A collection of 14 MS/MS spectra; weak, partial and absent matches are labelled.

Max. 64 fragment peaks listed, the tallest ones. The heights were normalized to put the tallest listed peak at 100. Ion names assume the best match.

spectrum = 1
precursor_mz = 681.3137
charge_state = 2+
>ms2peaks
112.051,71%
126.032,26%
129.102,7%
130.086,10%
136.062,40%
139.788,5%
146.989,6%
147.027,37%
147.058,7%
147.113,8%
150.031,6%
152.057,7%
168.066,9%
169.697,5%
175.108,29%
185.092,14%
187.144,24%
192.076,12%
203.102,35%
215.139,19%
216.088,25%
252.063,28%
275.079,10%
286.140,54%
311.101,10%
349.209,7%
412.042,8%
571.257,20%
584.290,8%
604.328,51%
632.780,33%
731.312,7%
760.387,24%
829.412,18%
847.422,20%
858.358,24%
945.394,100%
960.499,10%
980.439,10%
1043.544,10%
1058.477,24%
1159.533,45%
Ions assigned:
- y(1) +K, 147.113
- y(3) +TT, 349.209
- y(6) +PGT, 604.328
- y(8) +SS(+79.97), 858.358
- y(9) +S, 945.394
- y(10) +L, 1058.477
- y(11) +T, 1159.533
- b(2) +TT, 203.102
- y(1)-H2O, 129.102
- y(1)-NH3, 130.086
- y(8)-H3PO4, 760.387
- y(9)-H3PO4, 847.422
- y(10)-H3PO4, 960.499
- y(11)-H2O++, 571.257
- b(2)-H2O, 185.092
- b(3)-H2O, 286.140
- a(2), 175.108
- int(TL-CO), 187.144
- int(TL), 215.139
Assignment: TTTLSSS(+79.97)PGTTTK
Probability: 0.70
Runners-up: TTTLSS(+79.97)SPGTTTK (prob. 0.30)
The doubt is over which residue is modified.

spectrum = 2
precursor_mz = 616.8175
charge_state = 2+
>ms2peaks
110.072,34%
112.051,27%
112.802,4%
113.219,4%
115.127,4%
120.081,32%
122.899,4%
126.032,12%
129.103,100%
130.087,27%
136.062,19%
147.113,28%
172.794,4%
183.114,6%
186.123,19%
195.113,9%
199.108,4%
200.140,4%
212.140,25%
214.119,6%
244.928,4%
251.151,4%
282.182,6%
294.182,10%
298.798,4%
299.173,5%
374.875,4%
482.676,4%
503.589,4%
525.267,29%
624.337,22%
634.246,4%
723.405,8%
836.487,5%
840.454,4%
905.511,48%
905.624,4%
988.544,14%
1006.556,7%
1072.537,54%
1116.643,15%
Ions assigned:
- y(1) +K, 147.113
- y(2) +F, 294.182
- y(5) +SGS, 525.267
- y(6) +V, 624.337
- y(7) +V, 723.405
- y(8) +L, 836.487
- y(1)-H2O, 129.103
- y(1)-NH3, 130.087
- y(9)-H3PO4, 905.511
- y(10)-H3PO4, 1006.556
- b(2)-H2O, 212.140
- b(3)-H3PO4, 299.173
- b(10)-H3PO4, 988.544
- F immonium, 120.081
Assignment: KTS(+79.97)LVVSGSFK
Probability: 0.90
Runners-up: KT(+79.97)SLVVSGSFK (prob. 0.10)
The doubt is over which residue is modified.
Formula: C52H90N13O19P

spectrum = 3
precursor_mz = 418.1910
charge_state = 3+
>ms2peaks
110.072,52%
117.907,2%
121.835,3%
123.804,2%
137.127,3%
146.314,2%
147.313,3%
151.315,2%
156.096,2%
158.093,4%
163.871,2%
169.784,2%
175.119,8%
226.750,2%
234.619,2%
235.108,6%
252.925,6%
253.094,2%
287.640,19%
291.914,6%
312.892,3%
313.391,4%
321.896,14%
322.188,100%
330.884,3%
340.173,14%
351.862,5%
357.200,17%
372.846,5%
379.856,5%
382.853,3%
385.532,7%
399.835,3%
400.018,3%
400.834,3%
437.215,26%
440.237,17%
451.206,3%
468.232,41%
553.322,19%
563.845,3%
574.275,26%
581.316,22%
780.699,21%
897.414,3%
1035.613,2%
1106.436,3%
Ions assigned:
- y(1) +R, 175.119
- y(2) +F, 322.188
- y(3) +D, 437.215
- y(4) +H, 574.275
- y(4)++, 287.640
- y(1)-NH3, 158.093
- b(3)-H3PO4, 340.173
- b(4)-H3PO4, 468.232
- b(4)-H3PO4++, 234.619
- b(5)-H3PO4, 581.316
- precursor-H3PO4+++, 385.532
- int(HD), 253.094
- H immonium, 110.072
Assignment: S(+79.97)RNQLHDFR
Probability: 0.98
Runners-up: -
Formula: C49H78N19O18P

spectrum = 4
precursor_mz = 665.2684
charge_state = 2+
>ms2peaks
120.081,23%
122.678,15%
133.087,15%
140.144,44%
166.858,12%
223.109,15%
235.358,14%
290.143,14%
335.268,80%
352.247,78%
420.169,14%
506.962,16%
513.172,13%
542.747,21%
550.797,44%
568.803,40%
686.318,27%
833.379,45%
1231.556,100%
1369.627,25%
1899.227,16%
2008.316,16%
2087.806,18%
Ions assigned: no assignments
Assignment: none found

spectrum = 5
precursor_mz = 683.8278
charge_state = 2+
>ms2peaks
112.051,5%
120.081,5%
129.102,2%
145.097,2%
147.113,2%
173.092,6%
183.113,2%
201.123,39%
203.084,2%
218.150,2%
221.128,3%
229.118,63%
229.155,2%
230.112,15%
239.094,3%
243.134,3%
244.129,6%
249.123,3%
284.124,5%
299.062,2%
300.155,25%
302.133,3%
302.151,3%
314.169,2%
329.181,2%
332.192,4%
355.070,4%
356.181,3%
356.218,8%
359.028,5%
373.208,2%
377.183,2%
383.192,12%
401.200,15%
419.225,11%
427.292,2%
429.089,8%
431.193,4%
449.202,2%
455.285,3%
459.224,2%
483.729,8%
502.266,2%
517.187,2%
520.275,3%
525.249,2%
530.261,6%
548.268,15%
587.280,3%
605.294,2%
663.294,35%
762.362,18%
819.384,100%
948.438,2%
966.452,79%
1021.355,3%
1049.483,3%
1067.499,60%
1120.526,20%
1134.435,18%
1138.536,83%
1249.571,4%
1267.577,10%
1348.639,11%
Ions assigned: no assignments
Assignment: no peptide assigned

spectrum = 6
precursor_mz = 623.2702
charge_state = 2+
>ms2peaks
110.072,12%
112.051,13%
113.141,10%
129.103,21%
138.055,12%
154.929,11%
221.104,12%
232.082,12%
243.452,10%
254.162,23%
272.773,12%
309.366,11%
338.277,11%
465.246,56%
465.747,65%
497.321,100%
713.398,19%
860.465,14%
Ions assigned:
- y(4), 497.321
- y(6) +SE, 713.398
- y(7) +F, 860.465
- y(1)-H2O, 129.103
- y(8)-H3PO4++, 465.246
- int(PR), 254.162
- y(8)-H3PO4++ M+1, 465.747
Assignment: MSS(+79.97)FSEPRPK
Probability: 0.80
Runners-up: MS(+79.97)SFSEPRPK (prob. 0.05); another sequence or form (prob. 0.15)
The doubt is over which residue is modified.

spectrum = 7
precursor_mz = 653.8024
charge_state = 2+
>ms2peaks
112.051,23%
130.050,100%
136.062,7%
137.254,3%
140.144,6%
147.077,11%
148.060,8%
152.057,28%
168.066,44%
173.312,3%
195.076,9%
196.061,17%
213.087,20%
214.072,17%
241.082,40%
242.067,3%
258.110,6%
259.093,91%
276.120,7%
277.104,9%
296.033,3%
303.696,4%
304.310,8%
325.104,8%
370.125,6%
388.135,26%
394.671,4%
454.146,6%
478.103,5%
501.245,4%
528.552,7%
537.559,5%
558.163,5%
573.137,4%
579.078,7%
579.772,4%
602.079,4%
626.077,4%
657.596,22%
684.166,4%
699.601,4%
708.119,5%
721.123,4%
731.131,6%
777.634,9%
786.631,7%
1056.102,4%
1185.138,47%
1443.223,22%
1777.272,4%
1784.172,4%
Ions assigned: no assignments
Assignment: none found

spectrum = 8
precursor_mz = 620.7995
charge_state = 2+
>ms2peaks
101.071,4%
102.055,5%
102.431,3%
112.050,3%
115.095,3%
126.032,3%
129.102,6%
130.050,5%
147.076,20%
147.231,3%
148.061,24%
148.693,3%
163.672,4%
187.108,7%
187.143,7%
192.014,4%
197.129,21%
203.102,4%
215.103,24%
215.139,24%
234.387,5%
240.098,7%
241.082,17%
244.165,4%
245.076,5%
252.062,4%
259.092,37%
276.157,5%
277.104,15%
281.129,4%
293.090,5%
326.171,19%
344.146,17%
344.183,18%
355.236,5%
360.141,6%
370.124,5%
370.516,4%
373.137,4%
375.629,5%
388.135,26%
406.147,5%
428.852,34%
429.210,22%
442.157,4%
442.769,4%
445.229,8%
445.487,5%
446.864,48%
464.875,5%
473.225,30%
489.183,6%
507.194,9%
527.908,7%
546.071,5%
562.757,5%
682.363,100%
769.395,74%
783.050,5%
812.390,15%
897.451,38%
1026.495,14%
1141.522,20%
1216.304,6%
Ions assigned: no assignments
Assignment: no peptide assigned

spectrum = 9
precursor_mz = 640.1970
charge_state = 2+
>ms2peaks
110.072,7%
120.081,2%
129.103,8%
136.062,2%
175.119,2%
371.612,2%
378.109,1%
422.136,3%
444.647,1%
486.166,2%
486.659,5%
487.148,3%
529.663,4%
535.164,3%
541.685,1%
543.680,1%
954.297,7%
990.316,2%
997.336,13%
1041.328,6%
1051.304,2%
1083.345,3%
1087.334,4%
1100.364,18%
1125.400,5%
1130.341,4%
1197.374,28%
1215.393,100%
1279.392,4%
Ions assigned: no assignments
Assignment: unassigned

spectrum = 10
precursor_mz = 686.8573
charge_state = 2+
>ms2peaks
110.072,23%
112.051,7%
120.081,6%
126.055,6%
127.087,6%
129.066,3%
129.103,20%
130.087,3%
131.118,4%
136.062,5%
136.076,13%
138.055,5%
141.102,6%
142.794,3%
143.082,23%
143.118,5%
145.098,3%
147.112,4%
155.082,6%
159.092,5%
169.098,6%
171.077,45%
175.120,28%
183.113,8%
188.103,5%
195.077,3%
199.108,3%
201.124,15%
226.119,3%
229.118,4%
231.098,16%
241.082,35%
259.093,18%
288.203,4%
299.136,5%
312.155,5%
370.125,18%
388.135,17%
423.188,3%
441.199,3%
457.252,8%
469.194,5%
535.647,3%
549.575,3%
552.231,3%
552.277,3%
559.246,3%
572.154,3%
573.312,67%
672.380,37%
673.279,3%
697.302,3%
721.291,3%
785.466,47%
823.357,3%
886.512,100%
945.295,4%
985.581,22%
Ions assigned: no assignments
Assignment: not identified

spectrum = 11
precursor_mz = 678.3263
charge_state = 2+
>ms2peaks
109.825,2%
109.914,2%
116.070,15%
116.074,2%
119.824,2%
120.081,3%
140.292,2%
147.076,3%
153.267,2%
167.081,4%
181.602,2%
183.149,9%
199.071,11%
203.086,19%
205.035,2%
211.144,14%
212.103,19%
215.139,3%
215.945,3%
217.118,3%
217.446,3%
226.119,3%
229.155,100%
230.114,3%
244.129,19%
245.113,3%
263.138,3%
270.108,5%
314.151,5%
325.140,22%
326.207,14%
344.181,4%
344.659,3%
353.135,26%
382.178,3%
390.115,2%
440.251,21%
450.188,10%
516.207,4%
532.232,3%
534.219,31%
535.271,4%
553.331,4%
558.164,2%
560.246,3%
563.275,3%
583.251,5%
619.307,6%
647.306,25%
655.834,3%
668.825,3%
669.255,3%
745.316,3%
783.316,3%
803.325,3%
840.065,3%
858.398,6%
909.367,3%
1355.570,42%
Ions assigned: no assignments
Assignment: unknown

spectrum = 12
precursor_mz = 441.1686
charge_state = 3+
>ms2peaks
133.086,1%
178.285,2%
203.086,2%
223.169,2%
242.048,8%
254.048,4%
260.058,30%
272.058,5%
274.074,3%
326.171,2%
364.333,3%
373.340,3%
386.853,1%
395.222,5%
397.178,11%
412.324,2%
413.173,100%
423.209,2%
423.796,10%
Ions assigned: no assignments
Assignment: unknown

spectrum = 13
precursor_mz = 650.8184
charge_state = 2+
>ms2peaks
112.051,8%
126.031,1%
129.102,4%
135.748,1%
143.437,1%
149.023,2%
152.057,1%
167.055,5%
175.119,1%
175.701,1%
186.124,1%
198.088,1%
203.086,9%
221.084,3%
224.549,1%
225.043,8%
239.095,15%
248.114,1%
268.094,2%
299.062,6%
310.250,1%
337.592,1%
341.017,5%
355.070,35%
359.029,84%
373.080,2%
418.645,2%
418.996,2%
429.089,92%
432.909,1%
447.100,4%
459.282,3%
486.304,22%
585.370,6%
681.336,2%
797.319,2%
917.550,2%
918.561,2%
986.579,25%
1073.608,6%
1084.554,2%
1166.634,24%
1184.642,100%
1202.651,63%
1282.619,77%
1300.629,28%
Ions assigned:
- y(1) +R, 175.119
- y(4) +PLT, 486.304
- y(5) +V, 585.370
- y(8) +FGK, 917.550
- y(8)++, 459.282
- y(9) +S(+79.97), 1084.554
- y(9)-H3PO4, 986.579
- y(10)-H3PO4, 1073.608
- b(7)-H2O, 797.319
- precursor, 1300.629
Assignment: ESS(+79.97)FGKVPLTR
Probability: 0.85
Runners-up: another sequence or form (prob. 0.15)
Formula: C54H90N15O20P

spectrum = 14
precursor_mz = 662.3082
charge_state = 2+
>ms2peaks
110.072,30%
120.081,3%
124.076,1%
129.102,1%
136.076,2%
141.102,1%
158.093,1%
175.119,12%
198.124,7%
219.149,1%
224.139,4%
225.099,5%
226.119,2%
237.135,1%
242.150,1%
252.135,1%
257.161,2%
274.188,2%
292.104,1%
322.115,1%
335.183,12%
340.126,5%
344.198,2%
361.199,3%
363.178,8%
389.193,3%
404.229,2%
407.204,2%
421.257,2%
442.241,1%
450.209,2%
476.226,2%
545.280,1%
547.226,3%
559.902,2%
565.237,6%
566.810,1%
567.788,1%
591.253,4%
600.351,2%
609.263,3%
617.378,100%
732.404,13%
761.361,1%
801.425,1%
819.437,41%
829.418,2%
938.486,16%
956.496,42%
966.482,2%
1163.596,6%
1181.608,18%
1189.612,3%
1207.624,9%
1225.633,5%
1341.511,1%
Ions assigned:
- y(1) +R, 175.119
- y(2) +V, 274.188
- y(3) +F, 421.257
- y(5) +PV, 617.378
- y(6) +D, 732.404
- y(7) +S, 819.437
- y(8) +H, 956.496
- y(1)-NH3, 158.093
- y(2)-NH3, 257.161
- y(3)-NH3, 404.229
- y(5)-NH3, 600.351
- y(7)-H2O, 801.425
- y(8)-H2O, 938.486
- b(4)-H3PO4, 407.204
- b(6)-H3PO4, 609.263
- a(3), 340.126
- int(HS), 225.099
- int(VH), 237.135
- int(PVF), 344.198
- H immonium, 110.072
- F immonium, 120.081
Assignment: T(+79.97)SVHSDPVFVR
Probability: 0.50
Runners-up: TS(+79.97)VHSDPVFVR (prob. 0.45)
The doubt is over which residue is modified.

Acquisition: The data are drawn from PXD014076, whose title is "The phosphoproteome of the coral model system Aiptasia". Taxonomy: Exaiptasia diaphana. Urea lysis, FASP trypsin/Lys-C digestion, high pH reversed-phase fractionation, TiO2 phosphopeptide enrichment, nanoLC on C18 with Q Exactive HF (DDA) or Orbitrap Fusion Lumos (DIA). Protein digestion was performed with trypsin. The peak lists were processed by MaxQuant, which moves fragments of known charge to their 1+ m/z.